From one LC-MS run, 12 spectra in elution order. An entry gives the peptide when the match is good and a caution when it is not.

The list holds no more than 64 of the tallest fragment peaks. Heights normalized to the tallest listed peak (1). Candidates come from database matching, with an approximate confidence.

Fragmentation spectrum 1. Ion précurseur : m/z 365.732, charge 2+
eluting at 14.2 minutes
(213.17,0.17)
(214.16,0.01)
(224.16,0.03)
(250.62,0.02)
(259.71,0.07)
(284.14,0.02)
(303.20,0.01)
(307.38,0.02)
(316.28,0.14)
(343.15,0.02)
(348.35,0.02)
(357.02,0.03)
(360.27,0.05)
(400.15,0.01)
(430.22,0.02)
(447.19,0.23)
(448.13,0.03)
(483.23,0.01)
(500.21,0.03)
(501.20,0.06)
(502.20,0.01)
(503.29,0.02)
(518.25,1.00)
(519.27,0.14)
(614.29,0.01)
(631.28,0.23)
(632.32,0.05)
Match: VLASGKR
Confidence: confident
Assigned peaks:
- y2, 303.20
- y3, 360.27
- y4, 447.19
- y4^2+, 224.16
- y5, 518.25
- y5^2+, 259.71
- y6, 631.28
- y6^2+, 316.28
- b2, 213.17
- y4-17, 430.22
- y5-18, 500.21
- y5-17, 501.20
- y4 M+1, 448.13
- y5-17 M+1, 502.20
- y5 M+1, 519.27
- y6 M+1, 632.32

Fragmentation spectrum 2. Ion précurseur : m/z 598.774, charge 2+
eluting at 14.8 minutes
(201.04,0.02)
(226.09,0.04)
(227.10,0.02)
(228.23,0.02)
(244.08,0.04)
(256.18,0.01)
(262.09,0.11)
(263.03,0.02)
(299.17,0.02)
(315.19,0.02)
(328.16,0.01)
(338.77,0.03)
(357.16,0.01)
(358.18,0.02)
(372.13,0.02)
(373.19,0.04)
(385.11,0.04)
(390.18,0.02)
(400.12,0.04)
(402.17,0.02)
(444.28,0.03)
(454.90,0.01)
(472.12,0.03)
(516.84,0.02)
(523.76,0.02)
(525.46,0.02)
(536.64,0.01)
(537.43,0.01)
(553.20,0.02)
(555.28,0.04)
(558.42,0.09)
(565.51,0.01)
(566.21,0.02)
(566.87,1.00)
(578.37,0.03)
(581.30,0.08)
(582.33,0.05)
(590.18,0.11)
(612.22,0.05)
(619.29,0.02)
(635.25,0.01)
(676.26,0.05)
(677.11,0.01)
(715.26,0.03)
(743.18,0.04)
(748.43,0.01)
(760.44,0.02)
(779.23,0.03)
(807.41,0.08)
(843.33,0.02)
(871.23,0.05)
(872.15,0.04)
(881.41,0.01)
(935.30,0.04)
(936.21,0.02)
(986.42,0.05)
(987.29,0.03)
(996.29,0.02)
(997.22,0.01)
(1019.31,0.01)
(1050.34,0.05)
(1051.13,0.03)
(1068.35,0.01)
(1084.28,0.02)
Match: RVESM[Oxidation]GMQDK
Confidence: confident
Assigned peaks:
- y2, 262.09
- y3, 390.18
- y5, 578.37
- b3, 385.11
- b4, 472.12
- b5, 619.29
- b6, 676.26
- b7, 807.41
- b8, 935.30
- b9, 1050.34
- y2-18, 244.08
- y3-18, 372.13
- y3-17, 373.19
- a2, 228.23
- a4, 444.28
- b6 M+1, 677.11
- b8 M+1, 936.21

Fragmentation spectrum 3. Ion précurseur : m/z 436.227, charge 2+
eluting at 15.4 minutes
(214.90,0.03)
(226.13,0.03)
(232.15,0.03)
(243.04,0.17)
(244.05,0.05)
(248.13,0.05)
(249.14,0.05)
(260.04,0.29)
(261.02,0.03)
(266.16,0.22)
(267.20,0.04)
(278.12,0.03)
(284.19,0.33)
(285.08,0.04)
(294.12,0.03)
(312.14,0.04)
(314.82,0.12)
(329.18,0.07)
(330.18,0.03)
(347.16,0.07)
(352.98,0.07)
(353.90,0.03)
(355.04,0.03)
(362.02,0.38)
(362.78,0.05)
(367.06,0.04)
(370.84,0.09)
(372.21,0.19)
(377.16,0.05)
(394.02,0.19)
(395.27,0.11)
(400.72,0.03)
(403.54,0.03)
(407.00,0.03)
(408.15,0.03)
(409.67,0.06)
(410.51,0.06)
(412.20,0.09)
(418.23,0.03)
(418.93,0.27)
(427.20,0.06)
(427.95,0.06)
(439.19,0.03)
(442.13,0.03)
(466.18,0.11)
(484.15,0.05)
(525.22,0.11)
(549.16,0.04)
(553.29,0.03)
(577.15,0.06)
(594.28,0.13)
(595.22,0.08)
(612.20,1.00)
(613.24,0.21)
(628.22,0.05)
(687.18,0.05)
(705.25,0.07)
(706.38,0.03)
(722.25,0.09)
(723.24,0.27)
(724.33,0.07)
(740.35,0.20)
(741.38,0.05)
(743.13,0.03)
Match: MQSLQHK
Confidence: confident
Assigned peaks:
- y2, 284.19
- y3, 412.20
- y4, 525.22
- y5, 612.20
- y6, 740.35
- y6^2+, 370.84
- b2, 260.04
- b3, 347.16
- y2-18, 266.16
- y5-18, 594.28
- b2-17, 243.04
- b4-18, 442.13
- a2, 232.15
- y5 M+1, 613.24
- y6 M+1, 741.38

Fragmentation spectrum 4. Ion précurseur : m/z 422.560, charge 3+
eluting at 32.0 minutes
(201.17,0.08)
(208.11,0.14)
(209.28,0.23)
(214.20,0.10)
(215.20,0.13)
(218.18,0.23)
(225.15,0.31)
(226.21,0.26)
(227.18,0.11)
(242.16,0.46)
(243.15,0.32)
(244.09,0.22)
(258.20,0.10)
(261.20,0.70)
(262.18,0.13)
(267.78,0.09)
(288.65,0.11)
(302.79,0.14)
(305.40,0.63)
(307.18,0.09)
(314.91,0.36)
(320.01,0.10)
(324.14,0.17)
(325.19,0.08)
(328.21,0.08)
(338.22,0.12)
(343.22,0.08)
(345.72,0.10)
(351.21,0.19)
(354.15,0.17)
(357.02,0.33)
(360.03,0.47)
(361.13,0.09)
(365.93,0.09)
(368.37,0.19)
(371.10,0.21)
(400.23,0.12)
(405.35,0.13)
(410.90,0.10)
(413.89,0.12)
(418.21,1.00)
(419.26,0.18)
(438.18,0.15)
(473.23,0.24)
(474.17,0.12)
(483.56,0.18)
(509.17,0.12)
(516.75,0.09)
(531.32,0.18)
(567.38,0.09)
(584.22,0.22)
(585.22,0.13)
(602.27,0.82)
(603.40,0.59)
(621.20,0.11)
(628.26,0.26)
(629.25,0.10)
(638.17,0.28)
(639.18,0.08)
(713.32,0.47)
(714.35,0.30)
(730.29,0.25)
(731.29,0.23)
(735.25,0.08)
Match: NWHAEPILSAK
Confidence: confident
Assigned peaks:
- y2, 218.18
- y4, 418.21
- y5, 531.32
- y6, 628.26
- y6^2+, 314.91
- y9^2+, 483.56
- b3, 438.18
- b4, 509.17
- b5, 638.17
- b6, 735.25
- b6^2+, 368.37
- y2-17, 201.17
- y4-18, 400.23
- y4 M+1, 419.26
- y6 M+1, 629.25
- b5 M+1, 639.18

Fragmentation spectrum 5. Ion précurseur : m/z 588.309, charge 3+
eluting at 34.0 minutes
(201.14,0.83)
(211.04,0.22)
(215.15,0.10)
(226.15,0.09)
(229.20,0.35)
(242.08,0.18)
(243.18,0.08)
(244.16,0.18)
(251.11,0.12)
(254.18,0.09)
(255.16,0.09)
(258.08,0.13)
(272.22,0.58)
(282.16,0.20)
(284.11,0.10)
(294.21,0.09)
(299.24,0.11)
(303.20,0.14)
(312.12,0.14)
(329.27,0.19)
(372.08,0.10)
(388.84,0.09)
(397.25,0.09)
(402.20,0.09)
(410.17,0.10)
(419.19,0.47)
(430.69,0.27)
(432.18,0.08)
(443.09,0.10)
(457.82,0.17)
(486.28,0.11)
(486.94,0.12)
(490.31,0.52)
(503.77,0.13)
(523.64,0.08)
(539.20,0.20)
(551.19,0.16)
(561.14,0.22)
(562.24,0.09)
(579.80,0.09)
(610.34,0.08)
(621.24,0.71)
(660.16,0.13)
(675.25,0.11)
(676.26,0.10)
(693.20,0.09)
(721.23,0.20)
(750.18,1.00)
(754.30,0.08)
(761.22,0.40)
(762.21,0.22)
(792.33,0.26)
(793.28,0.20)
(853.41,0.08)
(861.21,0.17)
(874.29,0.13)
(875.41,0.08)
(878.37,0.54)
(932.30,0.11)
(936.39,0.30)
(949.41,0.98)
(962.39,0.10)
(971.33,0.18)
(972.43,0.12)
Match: HINGELGAPLTVEEQR
Confidence: confident
Assigned peaks:
- y2, 303.20
- y3, 432.18
- y4, 561.14
- y5, 660.16
- y6, 761.22
- y7, 874.29
- y8, 971.33
- y8^2+, 486.28
- b2, 251.11
- b5, 551.19
- b7, 721.23
- b8, 792.33
- y4 M+1, 562.24
- y6 M+1, 762.21
- y7 M+1, 875.41
- y8 M+1, 972.43

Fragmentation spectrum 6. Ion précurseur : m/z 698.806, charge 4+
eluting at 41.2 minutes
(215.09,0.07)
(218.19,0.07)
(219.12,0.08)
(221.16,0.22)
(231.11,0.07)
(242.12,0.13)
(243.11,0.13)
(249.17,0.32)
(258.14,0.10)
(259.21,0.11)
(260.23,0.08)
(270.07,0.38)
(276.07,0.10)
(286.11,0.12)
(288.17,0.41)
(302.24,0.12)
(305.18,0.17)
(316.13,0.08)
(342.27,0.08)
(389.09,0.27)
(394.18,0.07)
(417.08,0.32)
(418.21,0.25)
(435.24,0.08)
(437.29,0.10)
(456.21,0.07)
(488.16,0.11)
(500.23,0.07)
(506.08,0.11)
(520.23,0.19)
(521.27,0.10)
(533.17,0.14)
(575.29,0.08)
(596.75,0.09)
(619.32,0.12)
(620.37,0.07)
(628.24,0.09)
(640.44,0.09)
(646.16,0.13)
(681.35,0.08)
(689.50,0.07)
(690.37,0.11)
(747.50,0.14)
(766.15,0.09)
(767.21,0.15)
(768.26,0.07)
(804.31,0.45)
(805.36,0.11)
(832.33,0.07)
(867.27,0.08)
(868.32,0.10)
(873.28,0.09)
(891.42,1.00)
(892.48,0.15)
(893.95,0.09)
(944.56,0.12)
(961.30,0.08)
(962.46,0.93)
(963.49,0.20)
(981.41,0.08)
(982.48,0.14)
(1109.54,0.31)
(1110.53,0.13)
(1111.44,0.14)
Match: IYC[Carbamidomethyl]NHASFDNDYIHIDWPHSC[Carbamidomethyl]K
Confidence: possible
Assigned peaks:
- y3, 394.18
- y5, 628.24
- y21^3+, 893.95
- b3, 437.29
- y14-18^2+, 891.42
- b2-18, 259.21
- b4-18, 533.17
- a2, 249.17

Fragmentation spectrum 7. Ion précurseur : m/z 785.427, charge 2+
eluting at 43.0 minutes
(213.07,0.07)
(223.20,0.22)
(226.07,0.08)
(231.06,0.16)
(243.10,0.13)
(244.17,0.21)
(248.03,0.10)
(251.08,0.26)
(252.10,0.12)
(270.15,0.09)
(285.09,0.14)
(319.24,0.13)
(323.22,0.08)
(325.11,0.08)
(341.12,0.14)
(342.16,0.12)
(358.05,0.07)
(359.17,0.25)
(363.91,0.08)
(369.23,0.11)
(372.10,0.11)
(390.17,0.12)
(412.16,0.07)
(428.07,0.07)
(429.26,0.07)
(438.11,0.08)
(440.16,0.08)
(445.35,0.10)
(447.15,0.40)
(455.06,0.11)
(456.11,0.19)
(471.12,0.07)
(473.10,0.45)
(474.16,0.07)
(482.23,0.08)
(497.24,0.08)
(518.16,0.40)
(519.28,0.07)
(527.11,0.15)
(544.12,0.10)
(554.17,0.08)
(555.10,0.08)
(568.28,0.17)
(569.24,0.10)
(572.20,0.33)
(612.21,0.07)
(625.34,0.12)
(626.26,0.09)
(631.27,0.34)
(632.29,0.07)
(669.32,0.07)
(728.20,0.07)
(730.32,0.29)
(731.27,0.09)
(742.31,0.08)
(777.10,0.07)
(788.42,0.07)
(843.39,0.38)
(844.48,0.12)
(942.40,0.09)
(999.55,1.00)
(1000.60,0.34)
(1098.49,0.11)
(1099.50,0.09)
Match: HLSSMILYGPPGIGK
Confidence: probable
Assigned peaks:
- y5, 471.12
- y6, 568.28
- y7, 625.34
- y8, 788.42
- b2, 251.08
- b6, 669.32
- b8^2+, 473.10
- a2, 223.20

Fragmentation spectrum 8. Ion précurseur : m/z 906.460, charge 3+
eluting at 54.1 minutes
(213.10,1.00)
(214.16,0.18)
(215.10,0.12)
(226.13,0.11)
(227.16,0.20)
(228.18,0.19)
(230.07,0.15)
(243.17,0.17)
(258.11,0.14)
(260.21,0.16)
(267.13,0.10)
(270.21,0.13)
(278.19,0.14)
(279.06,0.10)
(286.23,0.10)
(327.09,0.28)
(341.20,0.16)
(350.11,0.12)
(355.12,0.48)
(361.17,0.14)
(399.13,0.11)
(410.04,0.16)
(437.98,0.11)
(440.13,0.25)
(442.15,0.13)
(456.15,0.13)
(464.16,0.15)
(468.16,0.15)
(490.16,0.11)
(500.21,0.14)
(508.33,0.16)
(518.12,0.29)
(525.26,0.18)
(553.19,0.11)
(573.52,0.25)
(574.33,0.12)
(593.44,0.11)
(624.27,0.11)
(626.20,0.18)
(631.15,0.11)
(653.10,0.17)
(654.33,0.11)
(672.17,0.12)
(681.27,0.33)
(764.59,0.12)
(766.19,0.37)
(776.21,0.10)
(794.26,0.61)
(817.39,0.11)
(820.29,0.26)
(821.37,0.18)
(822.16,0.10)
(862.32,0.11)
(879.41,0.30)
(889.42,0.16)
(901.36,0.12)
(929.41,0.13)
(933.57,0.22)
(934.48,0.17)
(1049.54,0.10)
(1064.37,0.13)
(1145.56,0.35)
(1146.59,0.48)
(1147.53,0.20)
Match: LVVGATMKPGDWSETPDLGGLESVMK
Confidence: probable
Assigned peaks:
- y2, 278.19
- y4, 464.16
- y5, 593.44
- y8, 820.29
- y9, 933.57
- y11, 1145.56
- b2, 213.10
- b5, 440.13
- b9-18, 879.41
- b13^2+ or b7, 672.17

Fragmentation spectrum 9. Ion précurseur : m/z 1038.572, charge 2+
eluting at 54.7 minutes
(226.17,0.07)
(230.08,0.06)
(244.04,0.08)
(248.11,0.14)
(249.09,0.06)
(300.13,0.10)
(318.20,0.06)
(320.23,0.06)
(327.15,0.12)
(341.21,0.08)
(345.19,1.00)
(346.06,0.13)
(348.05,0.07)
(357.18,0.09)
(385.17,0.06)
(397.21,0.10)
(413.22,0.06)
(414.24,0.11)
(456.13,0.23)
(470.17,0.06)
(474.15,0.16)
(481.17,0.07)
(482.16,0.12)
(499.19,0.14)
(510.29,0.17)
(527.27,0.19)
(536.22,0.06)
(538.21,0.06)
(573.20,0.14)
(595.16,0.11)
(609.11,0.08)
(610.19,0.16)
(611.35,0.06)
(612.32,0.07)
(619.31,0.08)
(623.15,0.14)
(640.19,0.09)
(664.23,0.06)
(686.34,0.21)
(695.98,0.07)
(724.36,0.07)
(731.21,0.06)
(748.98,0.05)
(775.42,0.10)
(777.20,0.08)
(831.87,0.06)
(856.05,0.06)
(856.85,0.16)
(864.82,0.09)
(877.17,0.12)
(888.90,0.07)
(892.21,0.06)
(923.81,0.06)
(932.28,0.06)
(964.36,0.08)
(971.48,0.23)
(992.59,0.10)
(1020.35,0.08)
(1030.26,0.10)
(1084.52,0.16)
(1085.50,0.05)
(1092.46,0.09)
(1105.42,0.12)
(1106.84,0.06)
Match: GLENLLSQHIDGLIVEPTK
Confidence: confident
Assigned peaks:
- y2, 248.11
- y3, 345.19
- y4, 474.15
- y5, 573.20
- y6, 686.34
- y9, 971.48
- y10, 1084.52
- y14^2+, 775.42
- y15^2+, 831.87
- y16^2+, 888.90
- b3, 300.13
- b4, 414.24
- b5, 527.27
- b6, 640.19
- b9, 992.59
- b10, 1105.42
- y2-18, 230.08
- y3-18, 327.15
- y4-18, 456.13
- b4-17, 397.21
- b5-17, 510.29
- a5, 499.19
- a6, 612.32
- y10 M+1, 1085.50

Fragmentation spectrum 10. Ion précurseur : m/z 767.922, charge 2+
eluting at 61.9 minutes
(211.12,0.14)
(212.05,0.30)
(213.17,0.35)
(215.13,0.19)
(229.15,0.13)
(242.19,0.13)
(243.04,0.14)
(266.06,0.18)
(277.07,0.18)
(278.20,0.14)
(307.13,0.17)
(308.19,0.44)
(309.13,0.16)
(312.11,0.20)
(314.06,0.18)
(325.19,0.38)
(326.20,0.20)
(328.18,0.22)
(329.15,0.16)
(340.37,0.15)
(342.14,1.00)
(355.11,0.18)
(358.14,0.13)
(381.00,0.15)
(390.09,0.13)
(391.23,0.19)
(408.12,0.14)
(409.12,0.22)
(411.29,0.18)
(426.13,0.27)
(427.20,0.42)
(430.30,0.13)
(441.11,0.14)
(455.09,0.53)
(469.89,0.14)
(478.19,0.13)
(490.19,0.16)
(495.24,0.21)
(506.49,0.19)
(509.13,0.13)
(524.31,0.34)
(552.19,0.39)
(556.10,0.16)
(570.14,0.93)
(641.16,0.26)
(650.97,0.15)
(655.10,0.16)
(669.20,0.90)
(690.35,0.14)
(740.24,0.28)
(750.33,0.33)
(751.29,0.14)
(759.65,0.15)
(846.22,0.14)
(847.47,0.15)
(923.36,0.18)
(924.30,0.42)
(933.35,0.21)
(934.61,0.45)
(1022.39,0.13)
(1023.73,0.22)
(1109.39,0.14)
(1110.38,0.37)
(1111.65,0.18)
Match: NPLTSVSGFLQIMK
Confidence: probable
Assigned peaks:
- y3, 391.23
- y8, 923.36
- y9, 1022.39
- y10, 1109.39
- b2, 212.05
- b3, 325.19
- b4, 426.13
- b3-18, 307.13
- b3-17, 308.19
- b4-18, 408.12
- b4-17, 409.12
- b5-18, 495.24

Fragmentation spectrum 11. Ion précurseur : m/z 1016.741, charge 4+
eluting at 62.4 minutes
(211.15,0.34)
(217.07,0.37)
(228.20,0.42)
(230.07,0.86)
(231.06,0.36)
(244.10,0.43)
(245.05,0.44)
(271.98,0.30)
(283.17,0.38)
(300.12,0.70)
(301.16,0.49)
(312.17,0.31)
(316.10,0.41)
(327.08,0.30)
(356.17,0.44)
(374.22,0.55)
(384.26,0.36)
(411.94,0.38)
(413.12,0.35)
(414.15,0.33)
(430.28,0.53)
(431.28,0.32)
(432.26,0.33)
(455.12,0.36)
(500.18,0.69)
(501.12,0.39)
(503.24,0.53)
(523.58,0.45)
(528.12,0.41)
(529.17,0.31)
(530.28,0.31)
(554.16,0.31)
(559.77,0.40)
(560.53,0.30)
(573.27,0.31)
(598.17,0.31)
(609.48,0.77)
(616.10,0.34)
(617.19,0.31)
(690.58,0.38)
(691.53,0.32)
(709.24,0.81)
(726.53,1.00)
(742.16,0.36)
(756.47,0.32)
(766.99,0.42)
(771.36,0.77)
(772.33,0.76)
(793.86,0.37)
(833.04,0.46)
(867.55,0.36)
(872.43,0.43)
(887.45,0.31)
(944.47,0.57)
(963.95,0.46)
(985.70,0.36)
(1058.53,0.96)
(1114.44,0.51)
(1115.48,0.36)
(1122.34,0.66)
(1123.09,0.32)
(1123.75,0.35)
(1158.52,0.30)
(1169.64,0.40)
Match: HGDQIHEMGIVYAPDYVINAGGVINVADELYGYNAER picked at isotope +1
Confidence: possible
Alternative assignments: HGDIIHEM[Oxidation]GIVYAPDYVINAGGVINVADELYGYNAER - unlikely
More than one peptide fits the precursor and some of the fragments.
Assigned peaks (first sequence):
- y6, 709.24
- y7, 872.43
- y9, 1114.44
- b11^2+, 609.48
- b13^2+, 726.53
- b22^2+, 1169.64
- y9 M+1, 1115.48

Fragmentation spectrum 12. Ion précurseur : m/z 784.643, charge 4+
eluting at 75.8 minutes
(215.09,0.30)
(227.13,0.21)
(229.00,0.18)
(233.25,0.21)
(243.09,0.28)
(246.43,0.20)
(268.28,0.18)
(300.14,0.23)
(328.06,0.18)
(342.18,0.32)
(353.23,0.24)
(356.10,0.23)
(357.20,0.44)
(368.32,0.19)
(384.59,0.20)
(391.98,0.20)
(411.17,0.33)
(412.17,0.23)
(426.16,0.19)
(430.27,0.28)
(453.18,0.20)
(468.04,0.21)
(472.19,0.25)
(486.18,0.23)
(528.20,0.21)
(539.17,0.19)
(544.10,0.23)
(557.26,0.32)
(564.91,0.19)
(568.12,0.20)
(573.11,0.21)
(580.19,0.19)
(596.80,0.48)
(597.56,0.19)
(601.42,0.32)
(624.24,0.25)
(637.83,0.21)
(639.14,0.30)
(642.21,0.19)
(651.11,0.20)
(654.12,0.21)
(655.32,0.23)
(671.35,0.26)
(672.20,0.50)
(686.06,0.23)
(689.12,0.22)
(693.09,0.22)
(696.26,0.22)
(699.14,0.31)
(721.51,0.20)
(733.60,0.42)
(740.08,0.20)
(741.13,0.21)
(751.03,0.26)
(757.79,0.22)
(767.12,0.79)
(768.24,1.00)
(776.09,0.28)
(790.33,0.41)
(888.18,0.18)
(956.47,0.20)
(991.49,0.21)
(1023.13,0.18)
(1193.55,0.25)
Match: IFDIDGNEYIDYVLSWGPLILGHTNDR
Confidence: possible
Assigned peaks:
- y5, 642.21
- y6, 699.14
- y11^2+, 596.80
- y13^2+, 733.60
- y14^2+, 790.33
- y5-18, 624.24
- b2-18, 243.09
- a2, 233.25

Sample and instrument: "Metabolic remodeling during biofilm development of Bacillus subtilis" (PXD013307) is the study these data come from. Material from Bacillus subtilis subsp. subtilis NCIB 3610 = ATCC 6051 = DSM 10 was analysed. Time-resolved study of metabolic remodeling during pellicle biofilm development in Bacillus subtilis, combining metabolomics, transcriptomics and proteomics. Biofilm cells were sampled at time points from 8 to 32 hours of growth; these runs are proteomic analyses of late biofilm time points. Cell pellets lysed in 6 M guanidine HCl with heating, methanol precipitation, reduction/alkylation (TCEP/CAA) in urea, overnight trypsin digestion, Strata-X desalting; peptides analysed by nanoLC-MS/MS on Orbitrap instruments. Sample details: strain: NCIB 3610; material: pellicle biofilm cells; time: 32 h. The proteins had been digested by trypsin. Peptides were fragmented with HCD. Expect fragment mass errors of up to 0.5 m/z.